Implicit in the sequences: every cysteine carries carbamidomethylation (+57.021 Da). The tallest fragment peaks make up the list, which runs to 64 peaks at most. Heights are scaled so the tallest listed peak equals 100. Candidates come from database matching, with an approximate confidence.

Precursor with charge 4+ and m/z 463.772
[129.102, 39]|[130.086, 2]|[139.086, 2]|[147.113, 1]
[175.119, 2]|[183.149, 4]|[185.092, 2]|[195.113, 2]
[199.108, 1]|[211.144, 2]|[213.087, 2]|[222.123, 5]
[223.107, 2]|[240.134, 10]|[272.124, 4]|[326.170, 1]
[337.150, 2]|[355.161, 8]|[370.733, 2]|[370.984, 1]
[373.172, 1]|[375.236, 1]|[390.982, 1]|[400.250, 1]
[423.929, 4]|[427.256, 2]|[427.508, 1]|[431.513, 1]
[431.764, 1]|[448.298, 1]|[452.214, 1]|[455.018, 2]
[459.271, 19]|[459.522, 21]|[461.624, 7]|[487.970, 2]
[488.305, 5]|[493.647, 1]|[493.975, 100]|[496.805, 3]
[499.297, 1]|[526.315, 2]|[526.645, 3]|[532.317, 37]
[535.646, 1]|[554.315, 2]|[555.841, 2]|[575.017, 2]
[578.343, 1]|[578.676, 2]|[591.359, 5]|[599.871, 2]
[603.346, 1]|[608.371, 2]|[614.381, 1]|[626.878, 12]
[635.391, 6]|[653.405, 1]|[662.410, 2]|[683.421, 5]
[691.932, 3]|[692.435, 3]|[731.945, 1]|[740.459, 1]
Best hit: EKDPLAALRVRDILSR
P(correct): 0.99
Modifications: none
Explained intensity: 74%
Bonds covered: 9 of 15
Observed mass: 1851.059 Da
Residues the ladder does not order: A7-R11, D12-I13, L14-S15
Interpreted peaks:
mz,ion
175.119,y1
183.149,internal PL-CO
185.092,internal DP-CO
211.144,internal PL
213.087,internal DP
240.134,b2-H2O
326.170,internal DPL
355.161,b3-H2O
370.733,y13^4
370.984,y13^4+i
373.172,b3
375.236,y3
400.250,y10^3
423.929,y11^3
431.513,y15^4
431.764,y15^4+i
452.214,b4-H2O
459.271,precursor-H2O^4
459.522,precursor-NH3^4
461.624,y12^3
493.975,y13^3
499.297,y8-NH3^2
532.317,y14^3
555.841,y9-NH3^2
575.017,y15^3
591.359,y10-NH3^2
599.871,y10^2
603.346,y5
626.878,y11-NH3^2
635.391,y11^2
683.421,y12-NH3^2
691.932,y12^2
692.435,y12^2+i
731.945,y13-NH3^2
740.459,y13^2

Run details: Proteins were cut into peptides with trypsin. Instrument: Orbitrap Exploris 480; fragmentation: HCD.